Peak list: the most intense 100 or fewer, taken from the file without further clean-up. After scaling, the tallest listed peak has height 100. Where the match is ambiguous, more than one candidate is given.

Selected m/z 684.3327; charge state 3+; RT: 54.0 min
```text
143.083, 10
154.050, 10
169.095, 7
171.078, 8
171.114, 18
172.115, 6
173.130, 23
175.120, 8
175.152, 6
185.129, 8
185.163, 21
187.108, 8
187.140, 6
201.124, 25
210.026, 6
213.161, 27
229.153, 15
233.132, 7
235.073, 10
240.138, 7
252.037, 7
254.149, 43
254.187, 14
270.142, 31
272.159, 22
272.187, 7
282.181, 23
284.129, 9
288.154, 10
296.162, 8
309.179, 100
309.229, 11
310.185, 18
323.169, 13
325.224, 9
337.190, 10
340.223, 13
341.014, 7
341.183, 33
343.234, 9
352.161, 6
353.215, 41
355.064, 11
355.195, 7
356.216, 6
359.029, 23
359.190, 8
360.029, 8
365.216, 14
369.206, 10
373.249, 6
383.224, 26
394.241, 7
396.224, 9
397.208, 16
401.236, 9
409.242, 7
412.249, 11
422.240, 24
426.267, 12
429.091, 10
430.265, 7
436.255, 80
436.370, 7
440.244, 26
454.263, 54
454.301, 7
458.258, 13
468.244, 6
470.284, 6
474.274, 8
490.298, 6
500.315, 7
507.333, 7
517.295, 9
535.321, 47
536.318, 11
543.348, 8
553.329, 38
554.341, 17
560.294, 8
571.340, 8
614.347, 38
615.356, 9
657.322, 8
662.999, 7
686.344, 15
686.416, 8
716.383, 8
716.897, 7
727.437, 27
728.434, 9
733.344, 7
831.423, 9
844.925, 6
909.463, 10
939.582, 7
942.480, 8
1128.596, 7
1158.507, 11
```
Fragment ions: y1 175.120; y4 474.274; y7 831.423; y10 1128.596; y12²⁺ 716.383; y14²⁺ 844.925; b2 235.073; b2-CH4SO 171.078; parent-CH4SO³⁺ 662.999
Best match: SM[+15.9949]QQEFRPVTVEELEGR
Confidence: 90%
Mods: oxidation on M2
Calculated monoisotopic mass: 2049.9790 Da
Mass error: -1.3 ppm
Explained intensity: 5%
Protein match: Uncharacterized protein (CHLRE_03g197350v5, A0A2K3DYR4)
Protein positions: 235-251
Species: Chlamydomonas reinhardtii
Precursor neutral mass: 2049.976 Da

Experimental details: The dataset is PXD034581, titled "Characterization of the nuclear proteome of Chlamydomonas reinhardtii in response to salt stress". Species: Chlamydomonas reinhardtii. Peptides were generated by digestion with trypsin. Data acquired on maXis.